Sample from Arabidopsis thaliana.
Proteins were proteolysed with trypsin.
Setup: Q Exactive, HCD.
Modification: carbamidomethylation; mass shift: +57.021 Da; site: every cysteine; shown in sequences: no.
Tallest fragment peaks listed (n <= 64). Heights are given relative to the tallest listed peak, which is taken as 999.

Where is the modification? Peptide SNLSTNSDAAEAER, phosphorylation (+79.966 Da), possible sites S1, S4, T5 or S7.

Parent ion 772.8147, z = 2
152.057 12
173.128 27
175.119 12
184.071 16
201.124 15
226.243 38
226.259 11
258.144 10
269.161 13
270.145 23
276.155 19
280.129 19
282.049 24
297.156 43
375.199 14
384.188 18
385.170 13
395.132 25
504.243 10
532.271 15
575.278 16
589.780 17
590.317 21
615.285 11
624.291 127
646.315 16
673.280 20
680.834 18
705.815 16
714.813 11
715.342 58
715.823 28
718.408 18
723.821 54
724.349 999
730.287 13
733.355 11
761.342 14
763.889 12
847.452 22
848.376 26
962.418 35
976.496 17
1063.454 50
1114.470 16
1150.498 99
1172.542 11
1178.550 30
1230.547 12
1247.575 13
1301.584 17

Agreement with b2 at 282.049, b3 at 395.132 and y11 at 1150.498 is found for S1 but not for S4. Checked against b2 at 282.049, b3 at 395.132 and y11 at 1150.498: S1 fits, no fit for T5. Localization to S1 is in line with y8 at 848.376, y9 at 962.418 and y11 at 1150.498; localization to S7 is not. The site turns out to be S1: S[+79.9663]NLSTNSDAAEAER.

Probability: 0.99
Ions assigned:
| m/z | ion |
|---|---|
| 175.119 | y1 |
| 375.199 | y3 |
| 504.243 | y4 |
| 575.278 | y5 |
| 646.315 | y6 |
| 761.342 | y7 |
| 848.376 | y8 |
| 962.418 | y9 |
| 1150.498 | y11 |
| 282.049 | b2 |
| 395.132 | b3 |
| 184.071 | b2-H3PO4 |
| 297.156 | b3-H3PO4 |
| 384.188 | b4-H3PO4 |
| 723.821 | precursor-H3PO4++ |